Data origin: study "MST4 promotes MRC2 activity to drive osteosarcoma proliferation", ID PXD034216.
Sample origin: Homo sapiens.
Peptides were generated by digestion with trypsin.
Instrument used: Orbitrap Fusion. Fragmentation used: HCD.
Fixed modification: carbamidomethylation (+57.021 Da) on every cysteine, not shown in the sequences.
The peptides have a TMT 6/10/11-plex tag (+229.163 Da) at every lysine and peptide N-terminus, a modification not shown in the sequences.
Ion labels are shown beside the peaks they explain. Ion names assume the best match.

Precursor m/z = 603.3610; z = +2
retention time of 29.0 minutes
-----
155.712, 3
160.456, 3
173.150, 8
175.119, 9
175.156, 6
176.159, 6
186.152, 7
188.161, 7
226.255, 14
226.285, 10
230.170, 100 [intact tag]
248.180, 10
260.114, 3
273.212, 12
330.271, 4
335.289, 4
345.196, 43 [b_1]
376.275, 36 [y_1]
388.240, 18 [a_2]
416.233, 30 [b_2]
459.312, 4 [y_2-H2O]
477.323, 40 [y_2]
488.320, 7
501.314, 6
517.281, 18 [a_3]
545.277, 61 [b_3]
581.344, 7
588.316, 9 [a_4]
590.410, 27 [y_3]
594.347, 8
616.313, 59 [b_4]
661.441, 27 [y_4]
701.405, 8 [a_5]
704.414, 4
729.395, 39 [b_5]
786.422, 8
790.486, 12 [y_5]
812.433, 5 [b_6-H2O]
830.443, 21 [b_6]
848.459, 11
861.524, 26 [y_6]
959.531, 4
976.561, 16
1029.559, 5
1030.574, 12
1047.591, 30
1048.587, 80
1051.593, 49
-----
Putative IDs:
1) DAEALTK (confidence 0.99)
Modified residues: only the fixed ones; Theoretical neutral mass: 1204.7069 Da; Intensity explained: 62%; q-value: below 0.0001; Protein: Cleavage and polyadenylation specificity factor subunit 1 (CPSF1, Q10570); Protein's organism: Homo sapiens; Neutral mass: 1204.707 Da